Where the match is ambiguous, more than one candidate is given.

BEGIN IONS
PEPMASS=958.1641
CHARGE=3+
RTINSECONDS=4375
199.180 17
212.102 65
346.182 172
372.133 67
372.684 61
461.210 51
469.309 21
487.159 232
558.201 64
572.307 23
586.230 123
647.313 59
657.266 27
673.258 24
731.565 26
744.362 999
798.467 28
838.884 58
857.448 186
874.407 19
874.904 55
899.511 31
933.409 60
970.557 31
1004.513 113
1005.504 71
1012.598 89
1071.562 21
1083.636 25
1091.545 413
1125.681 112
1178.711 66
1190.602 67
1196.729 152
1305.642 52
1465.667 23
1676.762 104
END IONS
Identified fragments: 346.182 (y4) | 461.210 (y5) | 647.313 (y7) | 744.362 (y8) | 372.684 (y8^2) | 857.448 (y9) | 1004.513 (y10) | 1091.545 (y11) | 1190.602 (y12) | 1305.642 (y13) | 1465.667 (y14) | 1676.762 (y16) | 838.884 (y16^2) | 874.407 (y17^2) | 469.309 (b3) | 798.467 (b6) | 899.511 (b7) | 1012.598 (b8) | 1125.681 (b9) | 1196.729 (b10) | 1178.711 (b10-H2O) | 199.180 (a2) | 212.102 (internal PN) | 372.133 (internal PNC[+57.0215]) | 487.159 (internal PNC[+57.0215]D) | 586.230 (internal PNC[+57.0215]DV) | 673.258 (internal PNC[+57.0215]DVS)
Hits:
* ILK[+114.0429]ETVTLLAPNC[+57.0215]DVSFIPSVDGGGR - very high
Mods: a diglycine remnant of ubiquitin on K3 and carbamidomethylation on C13; Monoisotopic mass: 2871.4800 Da; Error: -3.3 ppm; Backbone bonds with an ion: 16 of 25; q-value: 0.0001; From protein: Hexokinase-3 (Hk3, Q3TRM8); Position in protein: 437-462; Taxon: Mus musculus; Measured neutral mass: 2871.470 Da

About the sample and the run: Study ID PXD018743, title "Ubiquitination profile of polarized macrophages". The sample analysed here came from Mus musculus. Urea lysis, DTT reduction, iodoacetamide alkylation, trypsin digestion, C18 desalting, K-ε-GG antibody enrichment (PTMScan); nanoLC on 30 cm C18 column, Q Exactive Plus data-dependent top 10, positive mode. Sample conditions: material: macrophages; treatment: interleukin-4; extract: K-ε-GG ubiquitin remnant peptide enrichment. The enzyme used for digestion was trypsin. Fragmented using HCD.